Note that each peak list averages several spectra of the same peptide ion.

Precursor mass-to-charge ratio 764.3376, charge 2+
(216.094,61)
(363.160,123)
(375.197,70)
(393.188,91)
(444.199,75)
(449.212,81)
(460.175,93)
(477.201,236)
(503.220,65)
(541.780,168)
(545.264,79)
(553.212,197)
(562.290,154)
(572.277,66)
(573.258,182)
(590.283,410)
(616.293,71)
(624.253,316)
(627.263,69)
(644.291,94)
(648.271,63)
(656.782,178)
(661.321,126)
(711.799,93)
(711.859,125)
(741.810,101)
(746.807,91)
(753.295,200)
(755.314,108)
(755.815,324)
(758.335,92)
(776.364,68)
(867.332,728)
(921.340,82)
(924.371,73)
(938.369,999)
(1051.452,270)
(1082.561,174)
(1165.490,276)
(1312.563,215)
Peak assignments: 393.188 y3 +SMR; 553.212 y4 +C[Carbamidomethyl]; 624.253 y5 +A; 753.295 y6 +E; 867.332 y7 +N; 938.369 y8 +A; 1051.452 y9 +L; 1165.490 y10 +N; 1312.563 y11 +F; 656.782 y11^2+; 216.094 b2 +SQ; 363.160 b3 +F; 477.201 b4 +N; 590.283 b5 +L; 661.321 b6 +A; 921.340 y8-17; 648.271 y11-17^2+; 711.799 y12-18^2+; 460.175 b4-17; 572.277 b5-18; 573.258 b5-17; 644.291 b6-17; 758.335 b7-17; 449.212 a4; 562.290 a5; 755.314 precursor-18^2+; 755.815 precursor-17^2+; 375.197 internal FNL
Ranking:
* SQFNLANEAC[Carbamidomethyl]SMR: confident
PTMs: carbamidomethylation on C10; Backbone bonds with an ion: 9 of 12

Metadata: Sample from Zea mays. Peptide fragmentation: CID.